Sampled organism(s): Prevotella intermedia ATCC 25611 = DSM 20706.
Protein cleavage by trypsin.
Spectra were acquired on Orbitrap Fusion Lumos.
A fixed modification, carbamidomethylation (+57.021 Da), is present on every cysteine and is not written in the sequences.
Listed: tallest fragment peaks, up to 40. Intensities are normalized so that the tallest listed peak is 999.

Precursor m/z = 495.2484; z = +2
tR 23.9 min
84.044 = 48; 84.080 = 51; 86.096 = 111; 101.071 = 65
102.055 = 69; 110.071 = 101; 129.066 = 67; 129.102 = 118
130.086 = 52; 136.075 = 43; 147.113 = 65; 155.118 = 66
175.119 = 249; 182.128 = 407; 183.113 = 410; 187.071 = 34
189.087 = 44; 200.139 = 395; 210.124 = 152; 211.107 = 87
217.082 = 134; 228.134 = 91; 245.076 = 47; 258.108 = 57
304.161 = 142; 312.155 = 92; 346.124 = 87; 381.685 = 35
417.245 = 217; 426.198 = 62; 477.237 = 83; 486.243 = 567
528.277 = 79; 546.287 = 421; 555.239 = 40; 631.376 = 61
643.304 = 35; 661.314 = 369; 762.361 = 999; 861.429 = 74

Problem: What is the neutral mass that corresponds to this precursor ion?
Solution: Using (m/z − 1.00728) × 2, the mass is 988.482 Da.

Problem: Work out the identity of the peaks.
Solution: 175.119 [y1 +R]; 304.161 [y2 +E]; 417.245 [y3 +I]; 546.287 [y4 +E]; 661.314 [y5 +D]; 762.361 [y6 +T]; 381.685 [y6++]; 861.429 [y7 +V]; 228.134 [b2 +QV]; 528.277 [y4-H2O]; 643.304 [y5-H2O]; 210.124 [b2-H2O]; 211.107 [b2-NH3]; 312.155 [b3-NH3]; 426.198 [b4-H2O]; 555.239 [b5-H2O]; 101.071 [a1]; 200.139 [a2]; 486.243 [precursor-H2O++]; 189.087 [int TD-CO]; 217.082 [int TD]; 245.076 [int DE]; 346.124 [int TDE]; 84.044 [Imm-E-H2O]; 86.096 [Imm-L/I]; 102.055 [Imm-E]

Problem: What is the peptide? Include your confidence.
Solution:
1. QVTDEIER | very strong, 99%

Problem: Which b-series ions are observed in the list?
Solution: b2.